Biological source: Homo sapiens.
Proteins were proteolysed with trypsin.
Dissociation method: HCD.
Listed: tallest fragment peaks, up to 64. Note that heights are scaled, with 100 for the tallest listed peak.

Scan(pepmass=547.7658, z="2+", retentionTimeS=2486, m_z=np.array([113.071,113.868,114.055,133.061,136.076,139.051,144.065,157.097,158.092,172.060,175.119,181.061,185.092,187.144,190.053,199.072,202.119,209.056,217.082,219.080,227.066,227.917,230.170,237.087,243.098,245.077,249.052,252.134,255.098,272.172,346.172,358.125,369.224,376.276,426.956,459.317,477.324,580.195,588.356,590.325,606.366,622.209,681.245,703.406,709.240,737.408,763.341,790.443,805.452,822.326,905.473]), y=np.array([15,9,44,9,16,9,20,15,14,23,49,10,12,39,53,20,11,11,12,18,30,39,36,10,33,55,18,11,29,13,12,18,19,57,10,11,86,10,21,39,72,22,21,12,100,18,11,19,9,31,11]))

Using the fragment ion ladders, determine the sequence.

Taking the precursor at m/z 547.7658 with its charge of 2+, we get a neutral mass of 1093.517 Da.

Reading from the C-terminal end, the y series starts at water plus a proton (19.018):
y1 376.276: +357.258 = K(+229.16)
y2 477.324: +101.048 = T
y3 606.366: +129.042 = E
y4 737.408: +131.042 = M
End of the y ladder to MH+: 357.12 = an unresolved gap

b ions: N-terminus first, starting mass one proton (1.007):
b1 114.055: +113.048 = A with the terminal +42.01
b2 243.098: +129.043 = E
b3 358.125: +115.027 = D

The peptide comes out as (+42.01)-AEDMETK(+229.16), calculated mass 1093.516 Da.

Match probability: 99%
Peak labels: 477.324 = y2, 606.366 = y3, 376.276 = y1, 114.055 = b1, 230.170 = intact tag, 243.098 = b2, 588.356 = y3-H2O, 358.125 = b3, 737.408 = y4, 459.317 = y2-H2O